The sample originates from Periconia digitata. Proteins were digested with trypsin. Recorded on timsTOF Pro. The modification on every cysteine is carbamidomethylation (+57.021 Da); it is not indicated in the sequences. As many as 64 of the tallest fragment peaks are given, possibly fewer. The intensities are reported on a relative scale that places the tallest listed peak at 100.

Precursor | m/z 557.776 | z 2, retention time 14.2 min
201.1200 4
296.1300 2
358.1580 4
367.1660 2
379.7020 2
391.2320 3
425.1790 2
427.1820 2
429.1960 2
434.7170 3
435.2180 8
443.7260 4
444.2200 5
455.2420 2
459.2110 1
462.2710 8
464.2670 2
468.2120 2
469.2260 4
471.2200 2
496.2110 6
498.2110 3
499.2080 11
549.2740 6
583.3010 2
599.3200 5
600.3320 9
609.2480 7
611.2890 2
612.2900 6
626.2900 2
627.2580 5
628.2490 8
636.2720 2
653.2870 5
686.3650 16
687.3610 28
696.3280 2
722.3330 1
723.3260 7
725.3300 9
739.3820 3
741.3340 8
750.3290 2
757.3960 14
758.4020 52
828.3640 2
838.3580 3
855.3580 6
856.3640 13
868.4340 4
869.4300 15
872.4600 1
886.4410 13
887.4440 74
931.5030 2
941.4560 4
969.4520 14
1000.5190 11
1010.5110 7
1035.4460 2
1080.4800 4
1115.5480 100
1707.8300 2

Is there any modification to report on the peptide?
Nope.

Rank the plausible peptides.
DLEASHAMIK, high, 99%

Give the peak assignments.
ion	m/z
y3 +MIK	391.2320
y4 +A	462.2710
y5 +H	599.3200
y6 +S	686.3650
y7 +A	757.3960
y8 +E	886.4410
y8²⁺	443.7260
b3 +DLE	358.1580
b4 +A	429.1960
b6 +SH	653.2870
b8 +AM	855.3580
y7-H2O	739.3820
y8-H2O	868.4340
y8-H2O²⁺	434.7170
y8-NH3²⁺	435.2180
b5-H2O	498.2110
a2	201.1200
prec-NH3²⁺	549.2740

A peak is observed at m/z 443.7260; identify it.
mz=443.7260; ion=y8²⁺; description=the last 8 residues (EASHAMIK), charge 2+

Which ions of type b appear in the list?
b3, b4, b6 and b8.

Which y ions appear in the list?
y3, y4, y5, y6, y7 and y8.

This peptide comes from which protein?
Septin-type G domain-containing protein (PDIGIT_LOCUS3028, A0A9W4U7V6), residues 352 to 361.